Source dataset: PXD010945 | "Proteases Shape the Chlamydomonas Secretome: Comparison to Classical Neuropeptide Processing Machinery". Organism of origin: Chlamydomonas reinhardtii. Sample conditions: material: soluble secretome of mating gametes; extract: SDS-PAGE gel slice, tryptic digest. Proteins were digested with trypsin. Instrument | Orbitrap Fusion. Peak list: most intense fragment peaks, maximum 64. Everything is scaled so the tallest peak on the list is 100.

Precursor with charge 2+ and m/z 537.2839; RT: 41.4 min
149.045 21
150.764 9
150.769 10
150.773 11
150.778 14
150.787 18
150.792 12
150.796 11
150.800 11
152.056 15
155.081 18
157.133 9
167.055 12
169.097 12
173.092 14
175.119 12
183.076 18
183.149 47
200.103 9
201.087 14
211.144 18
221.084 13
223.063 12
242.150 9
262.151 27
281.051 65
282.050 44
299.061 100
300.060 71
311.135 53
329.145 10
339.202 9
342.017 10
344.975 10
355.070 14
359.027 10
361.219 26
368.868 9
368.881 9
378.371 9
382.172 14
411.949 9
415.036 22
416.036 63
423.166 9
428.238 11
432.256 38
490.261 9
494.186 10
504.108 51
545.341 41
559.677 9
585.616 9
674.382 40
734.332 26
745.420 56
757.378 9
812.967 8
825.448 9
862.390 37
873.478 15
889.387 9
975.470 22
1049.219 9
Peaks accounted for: 175.119 is y1 +R, 361.219 is y3 +SV, 432.256 is y4 +A, 545.341 is y5 +L, 674.382 is y6 +E, 745.420 is y7 +A, 873.478 is y8 +Q, 201.087 is b2 +EA, 329.145 is b3 +Q, 428.238 is y8-H2O(2+), 183.076 is b2-H2O, 311.135 is b3-H2O, 382.172 is b4-H2O, 173.092 is a2
Peptide candidates:
1. EAQAELASVR, 0.99
PTMs: none; Molecular formula: C44H76N14O17; Precursor mass error: +1.8 ppm; Matched intensity: 27%; Cleavages seen: 7 of 9; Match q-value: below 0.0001; From protein: NUA/TPR/MLP1-2-like domain-containing protein (CHLRE_11g468356v5, A0A2K3D847); Species: Chlamydomonas reinhardtii; Precursor neutral mass: 1072.553 Da